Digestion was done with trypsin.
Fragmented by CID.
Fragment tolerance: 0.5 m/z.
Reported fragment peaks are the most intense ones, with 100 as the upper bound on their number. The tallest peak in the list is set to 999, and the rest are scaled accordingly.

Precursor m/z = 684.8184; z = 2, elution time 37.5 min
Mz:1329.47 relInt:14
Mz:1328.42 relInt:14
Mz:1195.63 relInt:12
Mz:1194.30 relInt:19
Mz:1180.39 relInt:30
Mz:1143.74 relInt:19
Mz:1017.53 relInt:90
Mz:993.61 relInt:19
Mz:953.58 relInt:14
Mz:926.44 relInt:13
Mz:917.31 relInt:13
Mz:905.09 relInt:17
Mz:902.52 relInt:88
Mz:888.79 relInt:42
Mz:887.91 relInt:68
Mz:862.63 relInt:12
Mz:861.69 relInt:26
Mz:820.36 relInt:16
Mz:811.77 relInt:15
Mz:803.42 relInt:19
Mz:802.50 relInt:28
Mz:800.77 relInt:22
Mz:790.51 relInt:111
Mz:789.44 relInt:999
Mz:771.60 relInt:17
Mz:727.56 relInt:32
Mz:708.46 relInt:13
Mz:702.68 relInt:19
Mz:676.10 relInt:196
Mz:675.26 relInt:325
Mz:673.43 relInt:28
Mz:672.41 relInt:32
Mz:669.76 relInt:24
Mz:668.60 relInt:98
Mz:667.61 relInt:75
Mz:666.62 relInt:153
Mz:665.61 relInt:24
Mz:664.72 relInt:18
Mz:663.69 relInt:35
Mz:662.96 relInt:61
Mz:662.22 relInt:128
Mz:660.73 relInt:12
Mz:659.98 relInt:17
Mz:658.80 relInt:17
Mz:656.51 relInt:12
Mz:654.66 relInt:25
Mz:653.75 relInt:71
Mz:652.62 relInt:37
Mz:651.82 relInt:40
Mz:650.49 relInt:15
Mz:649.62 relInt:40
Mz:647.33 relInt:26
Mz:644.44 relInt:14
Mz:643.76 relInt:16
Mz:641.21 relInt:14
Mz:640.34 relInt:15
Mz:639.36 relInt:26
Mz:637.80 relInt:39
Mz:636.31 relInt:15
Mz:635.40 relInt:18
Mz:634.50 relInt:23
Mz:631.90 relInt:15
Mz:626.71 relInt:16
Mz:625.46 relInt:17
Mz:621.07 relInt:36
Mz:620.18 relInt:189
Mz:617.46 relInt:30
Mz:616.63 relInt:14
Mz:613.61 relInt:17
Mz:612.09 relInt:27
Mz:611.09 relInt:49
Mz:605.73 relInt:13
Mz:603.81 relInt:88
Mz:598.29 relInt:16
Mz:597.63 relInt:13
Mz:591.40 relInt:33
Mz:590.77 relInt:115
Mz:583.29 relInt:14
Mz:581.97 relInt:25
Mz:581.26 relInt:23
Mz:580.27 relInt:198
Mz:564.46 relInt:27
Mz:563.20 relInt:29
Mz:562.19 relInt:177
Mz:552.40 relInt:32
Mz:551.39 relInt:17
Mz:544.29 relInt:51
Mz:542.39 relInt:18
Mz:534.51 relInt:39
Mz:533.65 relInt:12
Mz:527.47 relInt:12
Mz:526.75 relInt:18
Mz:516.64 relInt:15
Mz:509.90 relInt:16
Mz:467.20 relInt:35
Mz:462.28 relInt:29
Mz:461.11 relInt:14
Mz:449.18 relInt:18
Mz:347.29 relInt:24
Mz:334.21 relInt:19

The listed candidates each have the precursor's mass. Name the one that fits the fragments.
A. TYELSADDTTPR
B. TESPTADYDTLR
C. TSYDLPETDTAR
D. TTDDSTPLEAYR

Answer C: TSYDLPETDTAR. Matching b and y ions: 5 for A, 6 for B, 12 for C and 6 for D.

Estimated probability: 99%
Assigned peaks: 789.44 = y7 | 580.27 = b5 | 562.19 = b5-18 | 590.77 = y10^2+ | 790.51 = y7 13C | 1017.53 = y9 | 902.52 = y8 | 467.20 = b4 | 552.40 = a5 | 462.28 = y4 | 347.29 = y3 | 581.26 = b5 13C | 634.50 = y11^2+